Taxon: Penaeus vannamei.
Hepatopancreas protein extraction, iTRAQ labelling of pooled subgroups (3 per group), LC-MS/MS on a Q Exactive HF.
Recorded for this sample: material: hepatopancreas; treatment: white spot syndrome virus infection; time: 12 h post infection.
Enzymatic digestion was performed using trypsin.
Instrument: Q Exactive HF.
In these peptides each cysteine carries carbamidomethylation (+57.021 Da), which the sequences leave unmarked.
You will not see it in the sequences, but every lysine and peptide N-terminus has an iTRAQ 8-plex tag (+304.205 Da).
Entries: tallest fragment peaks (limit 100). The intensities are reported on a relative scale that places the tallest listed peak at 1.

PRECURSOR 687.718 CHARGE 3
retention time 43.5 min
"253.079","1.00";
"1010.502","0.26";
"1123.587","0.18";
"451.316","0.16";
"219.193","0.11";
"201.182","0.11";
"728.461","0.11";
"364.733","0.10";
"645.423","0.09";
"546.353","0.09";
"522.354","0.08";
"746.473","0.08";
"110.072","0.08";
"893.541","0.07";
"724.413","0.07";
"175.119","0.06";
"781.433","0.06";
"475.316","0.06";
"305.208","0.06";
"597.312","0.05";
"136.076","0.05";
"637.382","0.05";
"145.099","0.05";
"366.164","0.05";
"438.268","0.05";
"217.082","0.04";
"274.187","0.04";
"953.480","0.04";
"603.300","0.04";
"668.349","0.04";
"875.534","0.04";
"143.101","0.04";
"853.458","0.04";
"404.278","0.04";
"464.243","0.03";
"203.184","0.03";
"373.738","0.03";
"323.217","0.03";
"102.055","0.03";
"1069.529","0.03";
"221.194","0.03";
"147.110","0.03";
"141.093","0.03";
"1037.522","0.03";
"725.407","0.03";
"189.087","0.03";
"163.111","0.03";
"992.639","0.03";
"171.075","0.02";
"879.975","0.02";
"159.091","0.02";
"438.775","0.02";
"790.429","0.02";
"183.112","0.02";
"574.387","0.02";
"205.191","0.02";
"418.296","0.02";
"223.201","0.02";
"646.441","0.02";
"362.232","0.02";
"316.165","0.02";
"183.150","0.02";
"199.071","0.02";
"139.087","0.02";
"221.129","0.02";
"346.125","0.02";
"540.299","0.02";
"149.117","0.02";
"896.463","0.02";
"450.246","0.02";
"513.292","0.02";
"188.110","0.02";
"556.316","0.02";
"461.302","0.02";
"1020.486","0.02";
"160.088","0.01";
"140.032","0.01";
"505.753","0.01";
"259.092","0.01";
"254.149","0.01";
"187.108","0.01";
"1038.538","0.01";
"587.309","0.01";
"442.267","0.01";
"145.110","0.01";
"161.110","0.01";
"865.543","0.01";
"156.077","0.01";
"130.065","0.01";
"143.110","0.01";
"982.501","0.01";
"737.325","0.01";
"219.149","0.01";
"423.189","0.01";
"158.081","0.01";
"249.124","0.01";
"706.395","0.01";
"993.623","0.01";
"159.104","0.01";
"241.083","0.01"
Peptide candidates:
  GLAVTFVSEESDAK (99%)
PTMs: only the fixed ones | Bonds covered: 13 of 13 | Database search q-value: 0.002 | Taxon: Penaeus vannamei | Precursor neutral mass: 2060.132 Da | Order taken from the database: none
What each peak is:
- immonium E, 102.055
- int(SEE), 346.125
- b1, 362.232
- y1, 451.316
- b2, 475.316
- y2, 522.354
- b3, 546.353
- y3, 637.382
- b4, 645.423
- y4-H2O, 706.395
- y4, 724.413
- b5-H2O, 728.461
- b5, 746.473
- y5, 853.458
- a6, 865.543
- b6-H2O, 875.534
- b6, 893.541
- y6, 982.501
- y7, 1069.529